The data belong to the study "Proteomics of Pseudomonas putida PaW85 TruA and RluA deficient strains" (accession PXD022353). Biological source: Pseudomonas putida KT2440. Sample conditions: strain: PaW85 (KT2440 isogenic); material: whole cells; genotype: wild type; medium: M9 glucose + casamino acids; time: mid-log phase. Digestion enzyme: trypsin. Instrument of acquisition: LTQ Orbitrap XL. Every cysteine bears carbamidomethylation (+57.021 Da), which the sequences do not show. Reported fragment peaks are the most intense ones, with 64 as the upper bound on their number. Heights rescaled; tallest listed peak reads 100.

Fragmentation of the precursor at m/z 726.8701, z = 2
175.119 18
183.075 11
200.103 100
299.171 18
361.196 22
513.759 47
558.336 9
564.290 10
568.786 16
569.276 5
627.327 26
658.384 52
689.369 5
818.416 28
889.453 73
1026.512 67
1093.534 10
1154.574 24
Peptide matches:
#1 AQVQHAEMLAAQR 99%
PTMs: none
Molecular formula: C60H101N21O19S
Calculated mass: 1451.7303 Da
Mass error: -3.2 ppm
Intensity explained: 84%
Bond coverage: 8 of 12
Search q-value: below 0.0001
Organism: Pseudomonas putida
Observed mass: 1451.726 Da
Order taken from the database: A1-Q2, L9-Q12
Fragment matches:
175.119 18 y1
183.075 11 b2-NH3
200.103 100 b2
299.171 18 b3
361.196 22 unassigned
513.759 47 y9++
558.336 9 y5
564.290 10 b5
568.786 16 y10-H2O++
569.276 5 y10-NH3++
627.327 26 y11++
658.384 52 unassigned
689.369 5 y6
818.416 28 y7
889.453 73 y8
1026.512 67 y9
1093.534 10 unassigned
1154.574 24 y10